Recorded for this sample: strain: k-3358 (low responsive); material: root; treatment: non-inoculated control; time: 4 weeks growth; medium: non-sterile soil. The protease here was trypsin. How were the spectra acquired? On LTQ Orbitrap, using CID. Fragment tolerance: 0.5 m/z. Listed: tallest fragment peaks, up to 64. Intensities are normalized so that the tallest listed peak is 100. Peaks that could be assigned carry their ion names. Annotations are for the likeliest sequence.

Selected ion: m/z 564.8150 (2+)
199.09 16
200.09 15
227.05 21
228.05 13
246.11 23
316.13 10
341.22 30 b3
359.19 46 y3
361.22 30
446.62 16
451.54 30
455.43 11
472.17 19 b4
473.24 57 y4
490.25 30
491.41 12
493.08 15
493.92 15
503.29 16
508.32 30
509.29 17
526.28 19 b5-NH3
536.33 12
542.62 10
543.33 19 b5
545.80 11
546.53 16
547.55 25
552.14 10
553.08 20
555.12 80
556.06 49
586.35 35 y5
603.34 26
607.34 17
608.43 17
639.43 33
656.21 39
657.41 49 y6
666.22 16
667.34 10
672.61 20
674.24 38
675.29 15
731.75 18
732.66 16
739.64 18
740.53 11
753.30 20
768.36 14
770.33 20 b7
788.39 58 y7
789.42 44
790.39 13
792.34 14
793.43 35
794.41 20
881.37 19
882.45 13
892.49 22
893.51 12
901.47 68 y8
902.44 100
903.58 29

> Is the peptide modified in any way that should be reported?
No modifications to list.

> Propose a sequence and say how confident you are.
NILMALNPSR
Est. probability: 0.99
Other possibilities: none found

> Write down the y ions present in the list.
y3, y4, y5, y6, y7 and y8.

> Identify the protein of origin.
Prohibitin (KIW84_056413, A0A9D4X0K8, Pisum sativum), residues 270 to 279.